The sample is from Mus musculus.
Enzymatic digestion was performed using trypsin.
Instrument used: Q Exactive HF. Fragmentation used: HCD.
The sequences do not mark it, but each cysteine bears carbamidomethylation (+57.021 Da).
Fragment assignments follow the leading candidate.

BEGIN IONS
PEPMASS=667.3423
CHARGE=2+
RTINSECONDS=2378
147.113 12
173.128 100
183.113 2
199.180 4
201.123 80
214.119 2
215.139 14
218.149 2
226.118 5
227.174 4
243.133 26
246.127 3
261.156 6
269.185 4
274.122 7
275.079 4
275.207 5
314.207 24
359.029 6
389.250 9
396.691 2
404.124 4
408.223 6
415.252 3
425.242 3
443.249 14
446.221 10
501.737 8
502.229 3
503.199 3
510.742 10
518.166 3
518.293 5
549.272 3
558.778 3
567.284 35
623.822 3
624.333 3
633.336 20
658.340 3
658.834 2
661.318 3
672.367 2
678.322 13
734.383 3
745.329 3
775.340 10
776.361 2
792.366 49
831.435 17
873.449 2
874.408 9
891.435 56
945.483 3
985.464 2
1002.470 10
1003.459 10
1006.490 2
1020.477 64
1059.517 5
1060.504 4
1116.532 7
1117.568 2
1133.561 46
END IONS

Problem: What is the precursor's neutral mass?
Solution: The calculation (m/z − 1.00728) × 2 returns 1332.670 Da.

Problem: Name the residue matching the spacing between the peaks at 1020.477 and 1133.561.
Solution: The two peaks differ by 113.084; this matches leucine or isoleucine (L/I), residue mass 113.084.

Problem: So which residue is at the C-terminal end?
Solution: Residue: lysine (K).

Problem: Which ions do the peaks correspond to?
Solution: 147.113 y1; 275.207 y2; 389.250 y3; 518.293 y4; 678.322 y5; 792.366 y6; 396.691 y6++; 891.435 y7; 446.221 y7++; 1020.477 y8; 510.742 y8++; 1133.561 y9; 567.284 y9++; 623.822 y10++; 201.123 b2; 314.207 b3; 443.249 b4; 775.340 y6-NH3; 874.408 y7-NH3; 1002.470 y8-H2O; 1003.459 y8-NH3; 501.737 y8-H2O++; 502.229 y8-NH3++; 1116.532 y9-NH3; 183.113 b2-H2O; 425.242 b4-H2O; 173.128 a2; 415.252 a4; 658.340 p-H2O++; 658.834 p-NH3++; 199.180 int LL-CO; 214.119 int VN; 215.139 int LE-CO; 227.174 int LL; 243.133 int LE; 275.079 int NC; 404.124 int NCE; 518.166 int NCEN

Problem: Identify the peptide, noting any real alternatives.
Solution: SLLEVNCENKK
Certainty: confident
Alternative assignments: none

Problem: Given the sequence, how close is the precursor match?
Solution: The m/z should be 667.3427 in theory, so the error is -0.5 ppm.

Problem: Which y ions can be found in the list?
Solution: y1, y2, y3, y4, y5, y6, y7, y8, y9 and y10.

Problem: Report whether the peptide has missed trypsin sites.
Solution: Uncut after K10; total 1.